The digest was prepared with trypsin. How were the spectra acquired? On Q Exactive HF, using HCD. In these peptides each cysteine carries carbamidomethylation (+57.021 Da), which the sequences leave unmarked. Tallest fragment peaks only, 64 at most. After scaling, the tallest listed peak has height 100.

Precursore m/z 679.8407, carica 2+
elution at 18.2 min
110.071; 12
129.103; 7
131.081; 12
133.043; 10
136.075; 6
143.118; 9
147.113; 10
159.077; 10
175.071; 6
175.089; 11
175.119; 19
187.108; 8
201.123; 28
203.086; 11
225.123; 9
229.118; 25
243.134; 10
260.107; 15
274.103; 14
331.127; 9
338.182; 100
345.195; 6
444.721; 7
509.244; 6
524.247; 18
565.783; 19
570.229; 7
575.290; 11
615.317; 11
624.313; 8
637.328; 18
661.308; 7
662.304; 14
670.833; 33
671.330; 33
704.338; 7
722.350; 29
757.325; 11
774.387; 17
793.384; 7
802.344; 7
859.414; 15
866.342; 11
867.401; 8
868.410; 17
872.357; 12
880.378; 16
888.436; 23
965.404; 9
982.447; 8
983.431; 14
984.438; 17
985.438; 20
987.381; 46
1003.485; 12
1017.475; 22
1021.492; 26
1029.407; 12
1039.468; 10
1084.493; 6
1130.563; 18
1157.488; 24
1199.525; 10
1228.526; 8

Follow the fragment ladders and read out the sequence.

For the precursor at m/z 679.8407 in charge state 2+, the neutral mass is 1357.667 Da.

With water plus a proton (19.018) as the starting point, the y ladder from the C-terminus reads:
y1 175.119: +156.101 = R
y2 338.182: +163.063 = Y
y? 524.247: +186.065 = tentatively W, or A + D, or E + G, order unknown
y? 637.328: +113.081 = L/I
y? 774.387: +137.059 = H
y? 888.436: +114.049 = N
y? 1017.475: +129.039 = E
y? 1130.563: +113.088 = L/I
Mass difference, last y ion to MH+: 228.11 = tentatively D + L/I, or E + V, or M + P, order unknown

b-ion ladder, read starting at the N-terminus, from a single proton (1.007):
b2 229.118: +228.111 = tentatively D + L/I, or E + V, or M + P, order unknown
b? 722.350: +493.232 = an open gap
b? 1021.492: +299.142 = an open gap
Last b ion to MH+ minus water: 319.17 = tentatively R + Y, order unknown

Sequence with mass gaps: <gap 228.111>LENHL<gap 186.065>YR. L is written for L/I.

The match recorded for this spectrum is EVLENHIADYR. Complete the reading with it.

228.111: EV, 228.111 by calculation
186.065: AD, 186.064 by calculation
Peptide mass: 1357.663 Da (calculated).

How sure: 0.99
Fragment annotation: 338.182 y2 | 671.330 p-NH3^2 | 670.833 p-H2O^2 | 722.350 b6 | 201.123 a2 | 1021.492 b9 | 229.118 b2 | 888.436 y7 | 1017.475 y8 | 175.119 y1 | 565.783 y9^2 | 637.328 y5 | 1130.563 y9 | 524.247 y4 | 774.387 y6 | 1003.485 b9-H2O | 110.071 immonium H | 615.317 y10^2 | 243.134 int LE | 225.123 int LE-H2O | 444.721 y7^2 | 704.338 b6-H2O | 136.075 immonium Y | 509.244 y8^2